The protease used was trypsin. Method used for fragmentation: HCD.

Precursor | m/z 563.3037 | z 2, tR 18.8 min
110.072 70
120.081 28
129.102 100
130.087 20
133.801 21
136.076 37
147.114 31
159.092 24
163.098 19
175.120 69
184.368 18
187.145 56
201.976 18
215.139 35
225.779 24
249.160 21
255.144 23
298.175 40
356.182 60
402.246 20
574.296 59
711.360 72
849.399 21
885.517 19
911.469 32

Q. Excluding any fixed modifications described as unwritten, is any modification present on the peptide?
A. No, there is none to report.

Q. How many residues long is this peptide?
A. 10 residues in total.

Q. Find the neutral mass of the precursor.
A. The value is 1124.593 Da, the product of (m/z − 1.00728) and 2.

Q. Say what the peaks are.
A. immonium H 110.072, y1 175.120, a2 187.145, b2 215.139, b3-H2O 298.175, y6²⁺ 356.182, y3 402.246, y5 574.296, y6 711.360, y8 911.469

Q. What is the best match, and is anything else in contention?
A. TLTVHGDQVR
How sure: almost certain, 98%

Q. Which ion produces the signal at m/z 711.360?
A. Assignment for m/z 711.360: y6, i.e. the last 6 residues (HGDQVR), charge 1+.

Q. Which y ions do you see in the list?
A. y1, y3, y5, y6 and y8.

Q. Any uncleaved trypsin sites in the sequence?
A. The peptide contains none.